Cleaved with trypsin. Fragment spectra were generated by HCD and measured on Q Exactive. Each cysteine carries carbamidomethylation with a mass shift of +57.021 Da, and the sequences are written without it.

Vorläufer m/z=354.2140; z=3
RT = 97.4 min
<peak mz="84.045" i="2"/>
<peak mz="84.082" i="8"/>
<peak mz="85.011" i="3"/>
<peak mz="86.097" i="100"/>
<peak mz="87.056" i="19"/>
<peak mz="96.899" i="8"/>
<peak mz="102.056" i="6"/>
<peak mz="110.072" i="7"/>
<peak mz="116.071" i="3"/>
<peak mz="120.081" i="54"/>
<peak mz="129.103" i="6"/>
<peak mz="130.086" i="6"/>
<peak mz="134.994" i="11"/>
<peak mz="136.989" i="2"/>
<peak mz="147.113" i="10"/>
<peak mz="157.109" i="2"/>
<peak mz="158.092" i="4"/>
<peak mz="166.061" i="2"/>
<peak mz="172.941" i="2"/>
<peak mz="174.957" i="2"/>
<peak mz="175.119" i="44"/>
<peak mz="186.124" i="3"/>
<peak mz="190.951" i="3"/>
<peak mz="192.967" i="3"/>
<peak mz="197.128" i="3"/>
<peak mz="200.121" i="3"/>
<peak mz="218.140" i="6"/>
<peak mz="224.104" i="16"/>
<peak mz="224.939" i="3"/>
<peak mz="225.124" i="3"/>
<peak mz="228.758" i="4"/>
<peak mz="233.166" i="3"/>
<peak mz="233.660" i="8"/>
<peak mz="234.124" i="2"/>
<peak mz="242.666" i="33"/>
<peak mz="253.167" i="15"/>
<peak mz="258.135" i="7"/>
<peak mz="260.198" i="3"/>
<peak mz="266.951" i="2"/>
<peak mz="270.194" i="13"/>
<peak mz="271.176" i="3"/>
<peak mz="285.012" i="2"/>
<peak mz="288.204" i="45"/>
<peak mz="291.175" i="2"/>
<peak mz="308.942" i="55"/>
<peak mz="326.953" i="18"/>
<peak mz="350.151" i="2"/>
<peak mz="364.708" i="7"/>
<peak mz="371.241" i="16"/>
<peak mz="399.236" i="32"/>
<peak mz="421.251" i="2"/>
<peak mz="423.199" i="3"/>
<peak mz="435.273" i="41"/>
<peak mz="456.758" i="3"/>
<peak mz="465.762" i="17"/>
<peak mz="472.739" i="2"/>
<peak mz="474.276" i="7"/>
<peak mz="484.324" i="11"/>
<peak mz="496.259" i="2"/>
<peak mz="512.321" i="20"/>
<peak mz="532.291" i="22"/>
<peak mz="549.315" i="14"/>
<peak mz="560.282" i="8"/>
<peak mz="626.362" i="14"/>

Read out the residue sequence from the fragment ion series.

Precursor at m/z 354.2140 and 3+, hence neutral mass 1059.620 Da.

y series, C-terminal residue first, counted from water plus a proton (19.018):
y1 175.119: +156.101 = R
y2 288.204: +113.085 = L/I
y3 435.273: +147.069 = F
y4 549.315: +114.042 = N
MH+ - last y ion: 511.31 = a gap, not read here

Series: b; read from: N-terminus; start: a proton (1.007):
b2 270.194: +269.187 = a gap that may be L/I + R (this step gives no order)
b3 399.236: +129.042 = E
b4 512.321: +113.085 = L/I
b5 626.362: +114.041 = N
Taking water and the last b ion from MH+ leaves 416.25 = a gap, not read here

Together the steps give {269.187}ELNFLR, with each open stretch written as its mass. Any L could be I.

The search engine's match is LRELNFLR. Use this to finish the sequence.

LR accounts for the 269.187 gap (calc. 269.185).
Whole peptide: calculated 1059.619 Da, measured 1059.620.

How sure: confident
Fragment matches: 86.097 is L/I immonium, 120.081 is F immonium, 288.204 is y2, 175.119 is y1, 435.273 is y3, 399.236 is b3, 532.291 is y4-NH3, 512.321 is b4, 87.056 is N immonium, 465.762 is y7-NH3++, 371.241 is a3, 253.167 is b2-NH3, 549.315 is y4, 626.362 is b5, 270.194 is b2, 484.324 is a4, 474.276 is y7++, 218.140 is y3++, 102.056 is E immonium, 158.092 is y1-NH3, 271.176 is y2-NH3, 200.121 is b3++, 157.109 is y1-H2O, 84.045 is E-H2O immonium